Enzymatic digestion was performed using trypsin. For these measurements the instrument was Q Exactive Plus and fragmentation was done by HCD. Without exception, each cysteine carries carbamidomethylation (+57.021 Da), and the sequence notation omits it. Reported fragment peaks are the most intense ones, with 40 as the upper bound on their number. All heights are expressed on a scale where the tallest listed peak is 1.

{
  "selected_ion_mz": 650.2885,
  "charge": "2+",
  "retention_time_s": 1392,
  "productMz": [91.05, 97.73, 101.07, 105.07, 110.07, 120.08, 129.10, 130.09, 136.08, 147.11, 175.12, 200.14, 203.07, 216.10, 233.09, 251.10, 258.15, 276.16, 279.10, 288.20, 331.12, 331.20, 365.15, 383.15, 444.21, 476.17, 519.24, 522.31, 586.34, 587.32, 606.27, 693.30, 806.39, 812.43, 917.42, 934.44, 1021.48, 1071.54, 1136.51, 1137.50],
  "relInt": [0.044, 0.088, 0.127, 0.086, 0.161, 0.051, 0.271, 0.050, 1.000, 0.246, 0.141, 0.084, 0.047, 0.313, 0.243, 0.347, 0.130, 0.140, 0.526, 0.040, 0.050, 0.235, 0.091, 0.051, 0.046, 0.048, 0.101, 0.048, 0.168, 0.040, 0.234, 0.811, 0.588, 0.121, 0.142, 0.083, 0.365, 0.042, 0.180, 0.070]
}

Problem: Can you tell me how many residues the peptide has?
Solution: The peptide is 11 residues long.

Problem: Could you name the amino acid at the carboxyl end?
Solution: Lysine (K)

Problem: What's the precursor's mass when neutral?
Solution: 1298.562 Da = 2 × (m/z − 1.00728).

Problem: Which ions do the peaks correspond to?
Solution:
* 147.11 = y1 +K
* 276.16 = y2 +E
* 519.24 = y4 +NE
* 606.27 = y5 +S
* 693.30 = y6 +S
* 806.39 = y7 +L
* 934.44 = y8 +Q
* 1021.48 = y9 +S
* 1136.51 = y10 +D
* 279.10 = b2 +YD
* 129.10 = y1-H2O
* 130.09 = y1-NH3
* 258.15 = y2-H2O
* 917.42 = y8-NH3
* 476.17 = b4-H2O
* 251.10 = a2
* 203.07 = internal-DS
* 216.10 = internal-SQ
* 331.12 = internal-DSQ
* 444.21 = internal-DSQL
* 101.07 = immonium Q
* 136.08 = immonium Y

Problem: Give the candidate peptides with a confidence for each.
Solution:
1) YDSQLSSNEEK (confidence 0.99)

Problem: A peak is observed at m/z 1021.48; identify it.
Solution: m/z 1021.48, ion y9, the last 9 residues (SQLSSNEEK), charge 1+.

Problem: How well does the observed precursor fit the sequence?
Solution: The theoretical value, m/z 650.2886, yields a relative error of -0.1 ppm.

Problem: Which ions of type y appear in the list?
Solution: y1, y2, y4, y5, y6, y7, y8, y9 and y10.

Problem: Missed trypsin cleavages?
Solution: No missed sites.